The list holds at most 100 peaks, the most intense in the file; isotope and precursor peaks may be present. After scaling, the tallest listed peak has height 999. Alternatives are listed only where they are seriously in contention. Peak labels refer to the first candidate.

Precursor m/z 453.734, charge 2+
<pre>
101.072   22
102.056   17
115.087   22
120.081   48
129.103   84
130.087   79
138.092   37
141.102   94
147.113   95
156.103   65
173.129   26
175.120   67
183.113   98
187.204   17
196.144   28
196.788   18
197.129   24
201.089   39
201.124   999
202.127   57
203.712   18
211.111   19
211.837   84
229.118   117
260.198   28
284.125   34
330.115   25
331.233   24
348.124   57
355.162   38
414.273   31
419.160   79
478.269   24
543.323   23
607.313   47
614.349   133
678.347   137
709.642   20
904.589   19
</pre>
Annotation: 201.124 a2+ | 678.347 y6+ | 614.349 y6-CH4SO+ | 229.118 b2+ | 147.113 y1+ | 129.103 y1-H2O+ | 419.160 int AEM(ox)A | 130.087 y1-NH3+ | 202.127 a2+ 13C | 348.124 int AEM(ox) | 607.313 y5+ | 414.273 y4-CH4SO+ | 260.198 y2+ | 331.233 y3+ | 478.269 y4+ | 211.111 b2-H2O+ | 102.056 imm(E)
Call: DLAEM(ox)AIK
Confidence: very high
Other candidates: -
Modifications: oxidation on M5; Calculated monoisotopic mass: 905.4528 Da; Intensity explained: 70%; Cleavages seen: 6 of 7; Species: Cupriavidus necator

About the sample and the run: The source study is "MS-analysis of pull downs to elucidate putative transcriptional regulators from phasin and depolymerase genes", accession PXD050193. Origin (species): Cupriavidus necator H16. The sample: strain: Re2058/pCB113 (derived from H16); material: promoter pull-down eluate from crude protein extract; medium: mineral salts medium with canola oil and urea; treatment: promoter DNA pull-down. Proteins were digested with trypsin. Source instrument: Q Exactive HF. Processing: isotope clusters collapsed and converted to charge 1; other peaks left as measured.